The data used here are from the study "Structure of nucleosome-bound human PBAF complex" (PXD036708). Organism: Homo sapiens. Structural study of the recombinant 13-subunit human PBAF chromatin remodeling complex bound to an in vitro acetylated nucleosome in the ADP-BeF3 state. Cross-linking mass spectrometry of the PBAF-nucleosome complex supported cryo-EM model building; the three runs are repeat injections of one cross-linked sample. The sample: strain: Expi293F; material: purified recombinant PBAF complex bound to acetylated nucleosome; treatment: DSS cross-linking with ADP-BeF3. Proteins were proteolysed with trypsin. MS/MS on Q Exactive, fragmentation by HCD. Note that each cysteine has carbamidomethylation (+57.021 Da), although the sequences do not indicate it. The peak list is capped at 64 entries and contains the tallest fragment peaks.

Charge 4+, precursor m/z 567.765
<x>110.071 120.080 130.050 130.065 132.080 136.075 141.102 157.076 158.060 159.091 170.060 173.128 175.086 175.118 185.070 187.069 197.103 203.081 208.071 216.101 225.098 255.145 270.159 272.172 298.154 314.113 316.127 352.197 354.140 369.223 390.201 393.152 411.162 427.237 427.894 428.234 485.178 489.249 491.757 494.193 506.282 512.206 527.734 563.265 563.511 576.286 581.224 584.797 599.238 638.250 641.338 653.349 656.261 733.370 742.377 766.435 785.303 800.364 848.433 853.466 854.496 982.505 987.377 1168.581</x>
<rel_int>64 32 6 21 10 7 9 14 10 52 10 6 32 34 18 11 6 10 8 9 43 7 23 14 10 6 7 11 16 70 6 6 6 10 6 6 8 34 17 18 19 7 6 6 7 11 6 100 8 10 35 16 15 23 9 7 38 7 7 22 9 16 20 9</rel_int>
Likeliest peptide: SHEGTSGEW(ox)IWESLFHPPR (prob. 0.90)
Elemental formula: C103H142N28O31 | Theoretical neutral mass: 2267.0396 Da | Intensity explained: 78% | Protein match: AT-rich interactive domain-containing protein 2 (ARID2, Q68CP9) | Protein positions: 256-274 | Neutral mass: 2267.031 Da | Order not shown by the fragments: S1-H2
Peak assignments: [(110.07, "imm. H"), (120.08, "imm. F"), (159.09, "imm. W"), (175.12, "y_1"), (187.07, "internal EG"), (197.10, "a_2"), (225.10, "b_2"), (255.15, "y_2-NH3"), (272.17, "y_2"), (316.13, "internal WE"), (352.20, "y_3-NH3"), (354.14, "b_3"), (369.22, "y_3"), (390.20, "y_9+++"), (393.15, "b_8++"), (411.16, "b_4"), (427.24, "y_7++"), (427.89, "y_10+++"), (489.25, "y_4-NH3"), (491.76, "y_8++"), (494.19, "b_9++"), (506.28, "y_4"), (512.21, "b_5"), (563.27, "parent-H2O++++"), (563.51, "parent-NH3++++"), (576.29, "y_9-NH3++"), (581.22, "b_6-H2O"), (584.80, "y_9++"), (599.24, "b_6"), (638.25, "b_7-H2O"), (641.34, "y_10++"), (653.35, "y_5"), (656.26, "b_7"), (733.37, "y_11-H2O++"), (742.38, "y_11++"), (766.44, "y_6"), (785.30, "b_8"), (853.47, "y_7"), (982.51, "y_8"), (987.38, "b_9"), (1168.58, "y_9")]